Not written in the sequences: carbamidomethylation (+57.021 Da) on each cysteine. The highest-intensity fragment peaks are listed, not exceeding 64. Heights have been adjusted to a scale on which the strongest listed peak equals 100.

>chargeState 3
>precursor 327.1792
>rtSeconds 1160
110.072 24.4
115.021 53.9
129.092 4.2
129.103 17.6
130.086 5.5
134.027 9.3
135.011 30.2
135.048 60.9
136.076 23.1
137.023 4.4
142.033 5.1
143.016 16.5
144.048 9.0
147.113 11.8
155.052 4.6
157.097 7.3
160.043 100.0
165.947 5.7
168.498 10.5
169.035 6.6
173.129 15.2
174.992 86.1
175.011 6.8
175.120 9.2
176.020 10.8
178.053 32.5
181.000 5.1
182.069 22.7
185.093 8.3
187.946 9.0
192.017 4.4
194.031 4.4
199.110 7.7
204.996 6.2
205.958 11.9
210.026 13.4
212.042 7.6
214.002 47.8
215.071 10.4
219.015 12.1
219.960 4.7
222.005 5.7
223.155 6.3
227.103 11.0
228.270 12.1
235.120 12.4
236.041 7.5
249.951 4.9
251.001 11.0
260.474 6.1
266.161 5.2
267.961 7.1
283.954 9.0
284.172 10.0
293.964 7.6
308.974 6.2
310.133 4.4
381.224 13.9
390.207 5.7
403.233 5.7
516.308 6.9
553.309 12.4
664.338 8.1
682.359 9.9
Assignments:
| m/z | ion |
|---|---|
| 147.113 | y1 +K |
| 284.172 | y2 +H |
| 381.224 | y3 +P |
| 553.309 | y5 +TA |
| 682.359 | y6 +E |
| 390.207 | y7^2 +P |
| 260.474 | y7^3 |
| 129.103 | y1-18 |
| 130.086 | y1-17 |
| 266.161 | y2-18 |
| 664.338 | y6-18 |
| 173.129 | a2 |
| 110.072 | imm. H |
Sequence: ISPETAPHK (prob. 90%)
Mods: none; Molecular formula: C43H70N12O14; Monoisotopic mass: 978.5134 Da; Precursor mass error: +2.4 ppm; Backbone bonds with an ion: 6 of 8; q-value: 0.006; Observed mass: 978.516 Da; Order not fixed by the main ion series: I1-S2, T5-A6

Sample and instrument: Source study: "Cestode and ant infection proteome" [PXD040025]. Sample source (organism): Temnothorax nylanderi. The study asks how the cestode Anomotaenia brevis changes its ant intermediate host Temnothorax nylanderi, which lives longer and changes behaviour and colour when infected. Haemolymph proteomes of infected ants and uninfected ants were compared to find parasite-secreted proteins and shifts in host proteins. Protease: trypsin. How were the spectra acquired? On Q Exactive HF, using HCD.